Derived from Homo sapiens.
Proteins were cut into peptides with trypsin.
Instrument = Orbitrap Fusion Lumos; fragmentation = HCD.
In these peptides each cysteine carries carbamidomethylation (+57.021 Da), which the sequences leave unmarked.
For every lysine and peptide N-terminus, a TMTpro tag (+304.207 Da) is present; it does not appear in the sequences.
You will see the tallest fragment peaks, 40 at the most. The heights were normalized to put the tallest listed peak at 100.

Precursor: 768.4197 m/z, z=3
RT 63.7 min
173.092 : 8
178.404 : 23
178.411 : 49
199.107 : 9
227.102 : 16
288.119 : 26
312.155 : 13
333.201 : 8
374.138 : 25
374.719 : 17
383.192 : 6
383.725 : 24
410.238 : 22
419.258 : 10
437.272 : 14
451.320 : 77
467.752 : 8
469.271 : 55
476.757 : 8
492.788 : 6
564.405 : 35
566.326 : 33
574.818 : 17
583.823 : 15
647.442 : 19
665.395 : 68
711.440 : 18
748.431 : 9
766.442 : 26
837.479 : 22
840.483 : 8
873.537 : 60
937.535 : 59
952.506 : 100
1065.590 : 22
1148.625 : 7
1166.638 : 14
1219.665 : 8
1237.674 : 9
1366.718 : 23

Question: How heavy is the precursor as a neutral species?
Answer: 2302.237 Da, the result of (m/z minus 1.00728) times 3.

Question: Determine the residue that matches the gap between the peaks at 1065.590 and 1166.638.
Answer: The observed gap, 101.048, agrees with the residue mass of threonine (T), 101.048.

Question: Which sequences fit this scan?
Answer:
1) NFVTADLTAEPEM(ox)IK (99%)

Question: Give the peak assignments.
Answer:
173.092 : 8 int. TA
178.404 : 23 n/a
178.411 : 49 n/a
199.107 : 9 int. EP-28
227.102 : 16 int. EP
288.119 : 26 int. TAD
312.155 : 13 n/a
333.201 : 8 n/a
374.138 : 25 int. PEM(ox)
374.719 : 17 n/a
383.192 : 6 n/a
383.725 : 24 n/a
410.238 : 22 n/a
419.258 : 10 b1
437.272 : 14 y5-64^2
451.320 : 77 y1
467.752 : 8 n/a
469.271 : 55 y5^2
476.757 : 8 n/a
492.788 : 6 n/a
564.405 : 35 y2
566.326 : 33 b2
574.818 : 17 n/a
583.823 : 15 n/a
647.442 : 19 y3-64
665.395 : 68 b3
711.440 : 18 y3
748.431 : 9 b4-18
766.442 : 26 b4
837.479 : 22 b5
840.483 : 8 y4
873.537 : 60 y5-64
937.535 : 59 y5
952.506 : 100 b6
1065.590 : 22 b7
1148.625 : 7 b8-18
1166.638 : 14 b8
1219.665 : 8 b9-18
1237.674 : 9 b9
1366.718 : 23 b10

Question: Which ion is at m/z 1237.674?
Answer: That peak, m/z 1237.674, is b9: the first 9 residues (NFVTADLTA), charge 1+.

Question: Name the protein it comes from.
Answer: Signal transducing adapter molecule 1 (STAM, Q92783), residues 262 to 276.